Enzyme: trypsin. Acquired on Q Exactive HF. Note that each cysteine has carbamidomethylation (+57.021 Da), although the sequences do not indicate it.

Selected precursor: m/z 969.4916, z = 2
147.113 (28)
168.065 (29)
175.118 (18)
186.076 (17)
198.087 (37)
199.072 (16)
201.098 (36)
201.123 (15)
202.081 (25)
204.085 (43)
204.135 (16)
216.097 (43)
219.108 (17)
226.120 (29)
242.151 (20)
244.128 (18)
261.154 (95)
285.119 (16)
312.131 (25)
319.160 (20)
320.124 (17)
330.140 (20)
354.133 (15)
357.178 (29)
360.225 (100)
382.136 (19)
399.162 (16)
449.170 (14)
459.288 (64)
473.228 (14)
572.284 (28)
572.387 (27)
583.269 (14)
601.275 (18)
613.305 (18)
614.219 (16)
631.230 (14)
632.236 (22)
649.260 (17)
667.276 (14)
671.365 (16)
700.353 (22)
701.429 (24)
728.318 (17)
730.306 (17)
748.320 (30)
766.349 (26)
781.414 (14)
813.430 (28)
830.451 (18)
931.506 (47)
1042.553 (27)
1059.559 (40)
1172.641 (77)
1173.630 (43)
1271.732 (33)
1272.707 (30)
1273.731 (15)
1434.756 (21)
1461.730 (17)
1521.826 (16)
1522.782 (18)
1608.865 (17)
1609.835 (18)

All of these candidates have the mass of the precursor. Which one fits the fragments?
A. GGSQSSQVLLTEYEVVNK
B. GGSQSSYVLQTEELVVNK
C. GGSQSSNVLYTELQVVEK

B: GGSQSSYVLQTEELVVNK.

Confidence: confident
Matched peaks: 147.113 -> y1; 198.087 -> int SQ-H2O; 202.081 -> b3; 216.097 -> int SQ; 242.151 -> int LQ; 244.128 -> y2-NH3; 261.154 -> y2; 312.131 -> b4-H2O; 330.140 -> b4; 360.225 -> y3; 399.162 -> b5-H2O; 459.288 -> y4; 572.387 -> y5; 649.260 -> b7-H2O; 667.276 -> b7; 701.429 -> y6; 748.320 -> b8-H2O; 766.349 -> b8; 813.430 -> y7-NH3; 830.451 -> y7; 931.506 -> y8; 1042.553 -> y9-NH3; 1059.559 -> y9; 1172.641 -> y10; 1271.732 -> y11; 1434.756 -> y12; 1521.826 -> y13; 1608.865 -> y14